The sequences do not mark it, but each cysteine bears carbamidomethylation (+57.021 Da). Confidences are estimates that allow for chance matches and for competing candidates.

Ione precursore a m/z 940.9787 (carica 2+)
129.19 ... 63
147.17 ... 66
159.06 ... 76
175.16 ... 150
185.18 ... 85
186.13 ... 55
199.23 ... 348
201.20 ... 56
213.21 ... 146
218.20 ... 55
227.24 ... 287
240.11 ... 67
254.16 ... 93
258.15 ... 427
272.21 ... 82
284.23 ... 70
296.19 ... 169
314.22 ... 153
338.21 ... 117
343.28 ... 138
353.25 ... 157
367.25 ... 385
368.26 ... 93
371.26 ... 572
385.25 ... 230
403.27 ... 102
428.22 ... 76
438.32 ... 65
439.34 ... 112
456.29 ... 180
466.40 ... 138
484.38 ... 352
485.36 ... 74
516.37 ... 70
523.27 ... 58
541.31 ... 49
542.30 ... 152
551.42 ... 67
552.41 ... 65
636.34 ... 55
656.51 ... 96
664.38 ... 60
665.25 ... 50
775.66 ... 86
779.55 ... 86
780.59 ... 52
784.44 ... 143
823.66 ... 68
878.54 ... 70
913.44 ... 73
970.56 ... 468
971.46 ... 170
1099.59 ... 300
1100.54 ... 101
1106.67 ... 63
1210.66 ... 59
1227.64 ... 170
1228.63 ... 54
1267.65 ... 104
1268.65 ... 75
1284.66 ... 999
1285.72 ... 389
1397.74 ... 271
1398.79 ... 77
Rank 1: LISAVIGQEGEQNGFYR, 0.99
PTMs: none | Formula: C83H129N23O27 | Precursor mass error: +0.0 ppm | Matched intensity: 67% | Backbone bonds with an ion: 15 of 16 | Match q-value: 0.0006 | Neutral mass: 1879.943 Da
Identified fragments:
175.16: y1
338.21: y2
485.36: y3
542.30: y4
656.51: y5
784.44: y6
913.44: y7
970.56: y8
1099.59: y9
1227.64: y10
1284.66: y11
1397.74: y12
227.24: b2
314.22: b3
385.25: b4
484.38: b5
541.31: y9-H2O 2+
1210.66: y10-NH3
1267.65: y11-NH3
775.66: y14-H2O 2+
296.19: b3-H2O
367.25: b4-H2O
466.40: b5-H2O
636.34: b7-H2O
199.23: a2
456.29: a5
368.26: b4-H2O isotope
971.46: y8 isotope
1100.54: y9 isotope
1228.63: y10 isotope
1268.65: y11-NH3 isotope
1285.72: y11 isotope
1398.79: y12 isotope

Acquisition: The biological source of the sample is Fusarium oxysporum f. sp. lycopersici 4287. The digesting enzyme was trypsin. Spectrometer: LTQ Orbitrap Elite. Fragment m/z values are accurate only to about 0.5.